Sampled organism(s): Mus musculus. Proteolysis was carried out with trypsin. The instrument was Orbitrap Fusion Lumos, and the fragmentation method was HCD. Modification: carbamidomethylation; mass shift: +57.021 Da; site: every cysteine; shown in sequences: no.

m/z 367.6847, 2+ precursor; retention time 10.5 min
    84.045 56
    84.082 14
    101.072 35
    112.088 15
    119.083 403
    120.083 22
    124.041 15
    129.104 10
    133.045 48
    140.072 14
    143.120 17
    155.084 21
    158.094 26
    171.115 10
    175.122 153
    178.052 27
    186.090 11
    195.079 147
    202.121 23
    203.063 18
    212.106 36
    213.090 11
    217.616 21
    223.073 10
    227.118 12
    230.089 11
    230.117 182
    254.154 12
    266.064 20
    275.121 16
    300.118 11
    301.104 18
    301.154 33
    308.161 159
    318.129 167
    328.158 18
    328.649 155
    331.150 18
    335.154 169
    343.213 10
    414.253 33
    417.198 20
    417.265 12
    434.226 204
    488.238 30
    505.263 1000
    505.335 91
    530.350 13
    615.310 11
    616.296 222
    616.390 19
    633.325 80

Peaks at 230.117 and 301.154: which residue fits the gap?
The step is 71.037; alanine (A) has residue mass 71.037 and matches it.

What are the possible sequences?
AASAVCR
Confidence: 0.98
Alternative assignments: -

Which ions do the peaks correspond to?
[(175.122, "y1"), (335.154, "y2"), (434.226, "y3"), (505.263, "y4"), (230.117, "b3"), (301.154, "b4"), (158.094, "y1-NH3"), (318.129, "y2-NH3"), (417.198, "y3-NH3"), (488.238, "y4-NH3"), (212.106, "b3-H2O"), (202.121, "a3"), (143.120, "int(AV-CO)"), (171.115, "int(AV)"), (331.150, "int(AVC)"), (112.088, "Imm-R-NH3"), (133.045, "Imm-C(cam)")]

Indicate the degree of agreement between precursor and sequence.
Taking 367.6843 as the calculated m/z, the error equals +1.0 ppm.

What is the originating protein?
Cytochrome b-c1 complex subunit 1, mitochondrial (Uqcrc1, Q9CZ13), residues 2 to 8.